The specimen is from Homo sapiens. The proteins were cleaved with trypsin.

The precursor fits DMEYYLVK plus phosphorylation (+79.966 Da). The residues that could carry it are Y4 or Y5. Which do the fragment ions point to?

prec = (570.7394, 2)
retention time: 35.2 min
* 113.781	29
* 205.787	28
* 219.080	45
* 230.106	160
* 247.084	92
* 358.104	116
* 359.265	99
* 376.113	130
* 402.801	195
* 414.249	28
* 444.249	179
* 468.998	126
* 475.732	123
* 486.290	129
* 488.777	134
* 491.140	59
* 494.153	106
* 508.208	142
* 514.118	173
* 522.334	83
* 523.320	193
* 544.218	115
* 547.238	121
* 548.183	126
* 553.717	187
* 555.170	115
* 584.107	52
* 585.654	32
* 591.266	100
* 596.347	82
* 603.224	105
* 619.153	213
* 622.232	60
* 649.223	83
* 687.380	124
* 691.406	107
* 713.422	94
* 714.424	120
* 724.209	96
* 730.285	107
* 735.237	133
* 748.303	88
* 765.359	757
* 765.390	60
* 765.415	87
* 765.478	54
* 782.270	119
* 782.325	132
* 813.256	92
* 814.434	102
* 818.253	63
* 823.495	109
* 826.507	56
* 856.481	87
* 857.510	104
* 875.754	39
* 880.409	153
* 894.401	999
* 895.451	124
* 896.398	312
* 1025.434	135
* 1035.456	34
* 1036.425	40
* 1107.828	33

Judged by y4 at 522.334 and b4 at 619.153, the fit is to Y4 and not to Y5. The peptide is DMEY[Phospho]YLVK, with the modification on Y4.

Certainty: 90%
Lower-ranked matches: DMEYY[Phospho]LVK - 5%
Identified fragments for the leading candidate: [(359.265, "y3"), (522.334, "y4"), (765.359, "y5"), (894.401, "y6"), (1025.434, "y7"), (376.113, "b3"), (619.153, "b4"), (358.104, "b3-H2O"), (219.080, "a2"), (649.223, "int(EY[Phospho]YL)")]